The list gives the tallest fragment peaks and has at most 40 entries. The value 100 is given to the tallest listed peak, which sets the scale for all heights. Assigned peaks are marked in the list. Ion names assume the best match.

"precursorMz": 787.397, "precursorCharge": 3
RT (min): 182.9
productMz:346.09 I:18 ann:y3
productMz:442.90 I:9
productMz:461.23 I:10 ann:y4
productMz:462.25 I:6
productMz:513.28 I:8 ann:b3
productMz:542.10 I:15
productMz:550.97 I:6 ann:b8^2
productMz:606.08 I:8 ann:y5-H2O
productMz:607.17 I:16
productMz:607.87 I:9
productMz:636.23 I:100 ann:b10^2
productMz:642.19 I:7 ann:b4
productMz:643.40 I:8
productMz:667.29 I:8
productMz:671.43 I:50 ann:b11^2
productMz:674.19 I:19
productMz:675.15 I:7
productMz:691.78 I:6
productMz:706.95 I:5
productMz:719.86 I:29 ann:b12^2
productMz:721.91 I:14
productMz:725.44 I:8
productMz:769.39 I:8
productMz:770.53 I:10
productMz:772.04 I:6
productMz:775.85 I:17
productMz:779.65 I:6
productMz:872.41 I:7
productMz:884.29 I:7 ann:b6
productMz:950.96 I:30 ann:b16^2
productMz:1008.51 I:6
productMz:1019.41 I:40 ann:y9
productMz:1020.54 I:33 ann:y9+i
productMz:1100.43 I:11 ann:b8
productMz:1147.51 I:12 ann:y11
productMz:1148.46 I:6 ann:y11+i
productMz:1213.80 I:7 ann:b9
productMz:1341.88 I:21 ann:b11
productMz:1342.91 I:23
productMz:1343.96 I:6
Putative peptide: (tmt)-LLGELESELGAPAINYDPDD (90%)
Mods: a TMT 6/10/11-plex tag on the N-terminus
Calculated mass: 2359.1634 Da
Matched intensity: 65%
Cleavages seen: 10 of 19
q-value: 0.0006
Protein: Methionyl-tRNA synthetase (PAPYR_8011, A0ABQ8UIQ8)
Residues: 13-32
Species: Paratrimastix pyriformis
Cleavage: one end was not made by the enzyme

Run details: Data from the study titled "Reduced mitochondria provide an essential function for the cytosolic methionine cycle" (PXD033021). The sample was obtained from Paratrimastix pyriformis. Proteins were subjected to digestion with trypsin. Acquisition details: instrument Orbitrap Fusion, fragmentation CID. Fragment tolerance: 0.5 m/z.